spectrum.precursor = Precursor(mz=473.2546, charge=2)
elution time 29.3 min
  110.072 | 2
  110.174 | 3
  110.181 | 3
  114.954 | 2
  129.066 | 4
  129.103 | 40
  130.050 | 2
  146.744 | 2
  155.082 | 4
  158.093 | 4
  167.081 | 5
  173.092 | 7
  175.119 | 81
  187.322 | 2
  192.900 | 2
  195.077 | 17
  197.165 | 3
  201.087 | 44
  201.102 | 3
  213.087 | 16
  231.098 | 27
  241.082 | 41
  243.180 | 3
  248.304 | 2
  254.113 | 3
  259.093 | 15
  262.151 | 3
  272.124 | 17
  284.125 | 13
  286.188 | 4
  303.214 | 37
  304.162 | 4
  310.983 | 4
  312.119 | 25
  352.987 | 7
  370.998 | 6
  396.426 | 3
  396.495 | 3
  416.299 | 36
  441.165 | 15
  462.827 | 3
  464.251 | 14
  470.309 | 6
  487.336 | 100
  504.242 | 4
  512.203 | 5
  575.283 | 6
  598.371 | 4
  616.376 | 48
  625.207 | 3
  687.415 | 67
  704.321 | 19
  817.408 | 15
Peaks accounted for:
m/z 158.093: y1-NH3
m/z 173.092: EA-CO internal
m/z 175.119: y1
m/z 201.087: EA internal
m/z 231.098: a2
m/z 241.082: b2-H2O
m/z 254.113: AEA-H2O internal
m/z 259.093: b2
m/z 272.124: AEA internal
m/z 286.188: y2-NH3
m/z 303.214: y2
m/z 312.119: b3-H2O
m/z 416.299: y3
m/z 441.165: b4-H2O
m/z 464.251: p-H2O^2
m/z 470.309: y4-NH3
m/z 487.336: y4
m/z 512.203: b5-H2O
m/z 598.371: y5-H2O
m/z 616.376: y5
m/z 687.415: y6
Best candidate: EEAEAIKR (99%)
Modifications: none
Elemental formula: C39H68N12O15
Calculated monoisotopic mass: 944.4927 Da
Error: +2.0 ppm
Source protein: Secretogranin-3 (SCG3, Q8WXD2)
Protein positions: 456-463
Species: Homo sapiens
Measured neutral mass: 944.495 Da

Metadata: Sample: Homo sapiens. For digestion, trypsin was used. Fragmentation used: HCD.